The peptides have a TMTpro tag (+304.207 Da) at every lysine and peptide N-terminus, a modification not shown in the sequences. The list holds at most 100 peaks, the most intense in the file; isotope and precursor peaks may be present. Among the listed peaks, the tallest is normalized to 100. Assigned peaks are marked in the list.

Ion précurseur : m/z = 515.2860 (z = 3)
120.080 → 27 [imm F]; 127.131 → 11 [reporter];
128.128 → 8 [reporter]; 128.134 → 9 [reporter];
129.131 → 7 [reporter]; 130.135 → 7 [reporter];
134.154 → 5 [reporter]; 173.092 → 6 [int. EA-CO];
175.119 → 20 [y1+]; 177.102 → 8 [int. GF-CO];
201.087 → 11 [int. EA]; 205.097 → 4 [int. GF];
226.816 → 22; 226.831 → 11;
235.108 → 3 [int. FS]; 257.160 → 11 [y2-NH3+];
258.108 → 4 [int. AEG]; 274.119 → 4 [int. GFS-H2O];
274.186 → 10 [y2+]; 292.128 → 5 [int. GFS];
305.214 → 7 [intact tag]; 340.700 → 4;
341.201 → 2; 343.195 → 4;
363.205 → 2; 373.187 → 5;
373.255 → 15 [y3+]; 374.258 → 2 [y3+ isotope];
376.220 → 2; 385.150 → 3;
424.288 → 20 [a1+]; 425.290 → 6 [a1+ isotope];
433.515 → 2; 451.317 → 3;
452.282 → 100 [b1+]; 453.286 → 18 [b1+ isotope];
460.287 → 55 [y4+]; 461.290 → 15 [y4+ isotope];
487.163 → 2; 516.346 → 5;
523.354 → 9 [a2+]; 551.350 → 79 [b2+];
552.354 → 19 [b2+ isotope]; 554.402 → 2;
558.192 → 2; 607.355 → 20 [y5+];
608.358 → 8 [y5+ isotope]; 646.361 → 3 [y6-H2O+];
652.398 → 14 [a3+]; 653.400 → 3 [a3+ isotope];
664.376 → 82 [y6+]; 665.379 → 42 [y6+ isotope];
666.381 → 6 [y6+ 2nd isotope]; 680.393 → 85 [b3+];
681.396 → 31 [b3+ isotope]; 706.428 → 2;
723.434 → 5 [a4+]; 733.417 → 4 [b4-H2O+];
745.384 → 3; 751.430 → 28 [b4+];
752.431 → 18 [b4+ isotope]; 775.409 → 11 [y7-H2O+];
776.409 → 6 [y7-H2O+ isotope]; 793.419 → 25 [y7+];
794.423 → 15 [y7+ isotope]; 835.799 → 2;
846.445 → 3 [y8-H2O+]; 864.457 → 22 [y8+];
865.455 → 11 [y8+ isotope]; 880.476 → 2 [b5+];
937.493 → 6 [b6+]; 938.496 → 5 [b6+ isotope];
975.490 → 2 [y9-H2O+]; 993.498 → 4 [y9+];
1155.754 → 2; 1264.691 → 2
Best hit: FVEAEGFSVVR
Estimated confidence: 0.99
Elemental formula: C65[13C]7H111N15[15N]2O20
Calculated mass: 1542.8367 Da
Bond coverage: 10 of 10
Measured neutral mass: 1542.836 Da

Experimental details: Protein cleavage by trypsin. The mass spectrometer used for acquisition was Orbitrap Fusion Lumos.